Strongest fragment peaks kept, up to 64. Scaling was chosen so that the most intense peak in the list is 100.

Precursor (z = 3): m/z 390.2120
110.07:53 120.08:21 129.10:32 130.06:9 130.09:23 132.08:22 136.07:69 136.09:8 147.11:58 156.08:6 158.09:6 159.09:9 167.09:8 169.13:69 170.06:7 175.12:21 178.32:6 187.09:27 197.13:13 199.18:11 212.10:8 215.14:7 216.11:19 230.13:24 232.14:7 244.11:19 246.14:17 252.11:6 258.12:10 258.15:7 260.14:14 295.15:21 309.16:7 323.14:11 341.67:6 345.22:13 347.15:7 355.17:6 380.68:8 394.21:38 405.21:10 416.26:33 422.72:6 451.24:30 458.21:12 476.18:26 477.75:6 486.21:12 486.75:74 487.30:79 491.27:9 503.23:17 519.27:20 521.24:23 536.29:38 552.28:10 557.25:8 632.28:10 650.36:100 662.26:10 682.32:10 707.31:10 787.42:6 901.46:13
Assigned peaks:
- 110.07: imm(H)
- 136.07: imm(Y)
- 158.09: y1-NH3
- 169.13: a2
- 175.12: y1
- 197.13: b2
- 232.14: y2
- 252.11: GGH internal
- 260.14: b6(2+)
- 323.14: AGGH internal
- 341.67: b7(2+)
- 345.22: y3
- 394.21: y7(2+)
- 416.26: y4
- 422.72: y8(2+)
- 451.24: y9(2+)
- 486.75: y10(2+)
- 487.30: y5
- 491.27: a6
- 519.27: b6
- 536.29: y11(2+)
- 650.36: y6
- 787.42: y7
- 901.46: y9
Proposed sequence: PVAGGHYAALGR
Chance of being right: 99%
PTMs: none; Chemical formula: C52H81N17O14; Calculated mass: 1167.6149 Da; Explained intensity: 56%; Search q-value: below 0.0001; Precursor neutral mass: 1167.614 Da

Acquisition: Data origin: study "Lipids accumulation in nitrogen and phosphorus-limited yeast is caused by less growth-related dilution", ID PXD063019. Species in the dataset: Yarrowia lipolytica and Rhodotorula toruloides. The sample: strain: IFO0880; material: cells; method: label-free data-dependent acquisition, Orbitrap Fusion Lumos. Proteolysis was carried out with trypsin. Fragmentation was carried out by HCD.